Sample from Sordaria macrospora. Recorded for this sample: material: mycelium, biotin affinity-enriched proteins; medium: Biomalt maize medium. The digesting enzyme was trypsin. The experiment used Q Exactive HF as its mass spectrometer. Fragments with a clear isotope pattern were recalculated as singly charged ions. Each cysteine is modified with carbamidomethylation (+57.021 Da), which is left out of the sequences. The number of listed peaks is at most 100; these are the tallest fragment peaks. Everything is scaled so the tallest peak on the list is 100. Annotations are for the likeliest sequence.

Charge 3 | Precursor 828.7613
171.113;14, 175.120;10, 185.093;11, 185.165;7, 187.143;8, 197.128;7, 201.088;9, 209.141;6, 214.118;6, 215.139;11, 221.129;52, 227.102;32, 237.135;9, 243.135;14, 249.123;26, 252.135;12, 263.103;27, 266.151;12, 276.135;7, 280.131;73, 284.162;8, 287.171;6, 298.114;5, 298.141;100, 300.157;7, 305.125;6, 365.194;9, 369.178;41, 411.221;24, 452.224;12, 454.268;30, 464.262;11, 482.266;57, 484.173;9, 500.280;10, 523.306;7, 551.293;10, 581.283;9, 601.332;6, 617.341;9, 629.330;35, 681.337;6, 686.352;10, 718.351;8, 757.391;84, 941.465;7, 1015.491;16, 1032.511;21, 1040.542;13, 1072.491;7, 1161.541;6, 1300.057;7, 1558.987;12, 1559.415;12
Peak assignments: 280.131 [y_2 +FN]; 581.283 [y_5 +VTT]; 718.351 [y_6 +H]; 1032.511 [y_10]; 1161.541 [y_11 +E]; 298.141 [b_3 +APE]; 369.178 [b_4 +A]; 482.266 [b_5 +L]; 629.330 [b_6 +F]; 757.391 [b_7 +Q]; 941.465 [b_9 +PS]; 1040.542 [b_10 +V]; 263.103 [y_2-NH3]; 1015.491 [y_10-NH3]; 454.268 [a_5]; 601.332 [a_6]; 171.113 [LG internal]; 185.093 [PS internal]; 201.088 [EA internal]; 209.141 [HV-CO internal]; 215.139 [LE-CO internal]; 221.129 [TF-CO internal]; 227.102 [PE internal]; 237.135 [HV internal]; 243.135 [LE internal]; 249.123 [TF internal]; 266.151 [PSV-H2O internal]; 276.135 [FQ internal]; 284.162 [PSV internal]; 300.157 [GLE internal]; 365.194 [GGIH internal]; 411.221 [PEAL internal]; 686.352 [PEALFQ internal]
Top candidate: APEALFQPSVLGLESGGIHVTTFN (prob. 99%)
Theoretical neutral mass: 2483.2696 Da | Error: -3.0 ppm | Backbone bonds with an ion: 12 of 23 | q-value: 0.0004 | Measured neutral mass: 2483.262 Da | Specificity: one end was not made by the enzyme | Order not shown by the fragments: A1-E3, P8-S9, L11-L13, S15-I18, V20-T22, F23-N24